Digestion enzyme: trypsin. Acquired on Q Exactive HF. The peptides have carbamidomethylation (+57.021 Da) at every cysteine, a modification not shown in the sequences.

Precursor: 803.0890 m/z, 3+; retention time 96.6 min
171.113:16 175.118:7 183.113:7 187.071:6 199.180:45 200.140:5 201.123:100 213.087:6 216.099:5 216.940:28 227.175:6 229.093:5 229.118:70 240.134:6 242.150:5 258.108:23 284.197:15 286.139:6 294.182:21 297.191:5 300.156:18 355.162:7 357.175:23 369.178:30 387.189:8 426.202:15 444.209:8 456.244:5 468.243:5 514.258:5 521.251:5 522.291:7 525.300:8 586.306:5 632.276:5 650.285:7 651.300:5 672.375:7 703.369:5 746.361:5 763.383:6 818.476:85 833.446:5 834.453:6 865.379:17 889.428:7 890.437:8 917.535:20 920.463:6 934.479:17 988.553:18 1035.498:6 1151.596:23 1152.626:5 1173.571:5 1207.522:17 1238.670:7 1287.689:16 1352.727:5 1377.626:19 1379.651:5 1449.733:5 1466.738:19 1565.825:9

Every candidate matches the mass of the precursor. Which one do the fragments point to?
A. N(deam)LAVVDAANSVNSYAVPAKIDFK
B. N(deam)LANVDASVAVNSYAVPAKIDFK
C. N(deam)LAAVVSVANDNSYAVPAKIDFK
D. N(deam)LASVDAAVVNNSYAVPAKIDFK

Which one? D, N(deam)LASVDAAVVNNSYAVPAKIDFK. b and y ions matched in the spectrum: 8 for A, 8 for B, 8 for C and 11 for D.

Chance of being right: 95%
Peaks accounted for: 201.123 a(2); 818.476 y(7); 229.118 b(2); 369.178 b(4)-18; 357.175 internal-VDAA; 258.108 internal-DAA; 294.182 y(2); 917.535 y(8); 1466.738 y(13); 300.156 b(3); 934.479 b(19)-18^2; 171.113 internal-AV; 1565.825 y(14); 525.300 internal-PAKID; 387.189 b(4); 672.375 internal-PAKIDF; 522.291 y(4); 1238.670 y(11); 187.071 internal-DA; 286.139 internal-VDA; 468.243 b(5)-18; 200.140 internal-AK; 703.369 y(20)^3; 229.093 internal-NN; 1449.733 y(13)-17; 1352.727 y(12); 297.191 internal-PAK; 242.150 internal-AAV